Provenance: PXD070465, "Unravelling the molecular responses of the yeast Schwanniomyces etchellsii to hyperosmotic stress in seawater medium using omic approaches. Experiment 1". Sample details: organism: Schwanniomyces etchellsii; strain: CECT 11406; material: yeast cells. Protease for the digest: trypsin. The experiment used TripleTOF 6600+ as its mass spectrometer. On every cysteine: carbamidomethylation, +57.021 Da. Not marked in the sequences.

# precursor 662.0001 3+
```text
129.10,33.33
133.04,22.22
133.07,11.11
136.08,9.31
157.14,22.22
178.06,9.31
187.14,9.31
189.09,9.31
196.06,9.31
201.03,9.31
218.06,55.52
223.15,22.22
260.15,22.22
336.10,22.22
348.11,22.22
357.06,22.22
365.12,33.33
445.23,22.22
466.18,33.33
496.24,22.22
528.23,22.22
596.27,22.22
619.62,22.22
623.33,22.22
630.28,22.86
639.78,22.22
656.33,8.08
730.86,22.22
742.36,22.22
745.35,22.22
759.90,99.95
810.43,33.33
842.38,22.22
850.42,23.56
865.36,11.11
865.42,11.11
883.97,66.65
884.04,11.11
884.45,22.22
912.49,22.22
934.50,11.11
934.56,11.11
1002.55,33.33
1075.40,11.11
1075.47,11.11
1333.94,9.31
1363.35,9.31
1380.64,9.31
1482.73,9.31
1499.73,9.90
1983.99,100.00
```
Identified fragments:
- 1002.55: y(8)
- 759.90: y(12)++
- 810.43: y(13)++ +T
- 883.97: y(14)++ +F
- 912.49: y(15)++ +G
- 218.06: b(2) +CG
- 365.12: b(3) +F
- 466.18: b(4) +T
- 133.04: a(1)
- 656.33: p-NH3+++
- 1983.99: p
Candidates, best first: {"CGFTPQYKELEELNKK": 0.90}
PTMs: only the fixed ones
Formula: C88H138N22O28S
Theoretical neutral mass: 1982.9772 Da
Bonds covered: 5 of 15
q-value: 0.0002
Observed mass: 1982.978 Da